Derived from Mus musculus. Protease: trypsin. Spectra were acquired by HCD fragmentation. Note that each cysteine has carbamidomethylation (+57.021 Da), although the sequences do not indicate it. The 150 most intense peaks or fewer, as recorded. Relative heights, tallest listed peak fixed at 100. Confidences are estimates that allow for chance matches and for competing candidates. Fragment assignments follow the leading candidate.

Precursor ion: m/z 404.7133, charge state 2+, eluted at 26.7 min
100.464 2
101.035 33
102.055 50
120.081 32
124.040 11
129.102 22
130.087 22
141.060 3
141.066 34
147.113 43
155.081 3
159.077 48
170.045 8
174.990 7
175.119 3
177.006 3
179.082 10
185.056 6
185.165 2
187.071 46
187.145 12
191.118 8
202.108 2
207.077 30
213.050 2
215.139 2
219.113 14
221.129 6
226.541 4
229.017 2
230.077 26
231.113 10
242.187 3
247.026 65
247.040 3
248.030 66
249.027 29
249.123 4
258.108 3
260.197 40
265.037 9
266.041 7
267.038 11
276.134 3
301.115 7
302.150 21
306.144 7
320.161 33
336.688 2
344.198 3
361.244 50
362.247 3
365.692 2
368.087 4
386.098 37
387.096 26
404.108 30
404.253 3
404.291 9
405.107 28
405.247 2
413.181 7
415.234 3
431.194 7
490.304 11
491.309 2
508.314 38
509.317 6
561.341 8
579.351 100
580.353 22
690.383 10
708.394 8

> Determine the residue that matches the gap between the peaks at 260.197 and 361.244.
The separation is 101.047, consistent with threonine (T) at residue mass 101.048.

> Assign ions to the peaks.
101.04 [b1+], 102.06 [imm E], 120.08 [imm F], 129.10 [y1-H2O+], 130.09 [y1-NH3+], 147.11 [y1+], 230.08 [b2+], 242.19 [y2-H2O+], 260.20 [y2+], 301.12 [b3+], 302.15 [int(AFT-H2O)], 320.16 [int(AFT)], 361.24 [y3+], 362.25 [y3+ M+1], 490.30 [y4-H2O+], 491.31 [y4-H2O+ M+1], 508.31 [y4+], 509.32 [y4+ M+1], 561.34 [y5-H2O+], 579.35 [y5+], 580.35 [y5+ M+1], 690.38 [y6-H2O+], 708.39 [y6+]

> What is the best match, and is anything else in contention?
(carb)-GEAFTLK, probable, 85%

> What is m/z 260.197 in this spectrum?
Peak at m/z 260.197, assigned y2+: the last 2 residues (LK), charge 1+.

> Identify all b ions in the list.
b1, b2 and b3.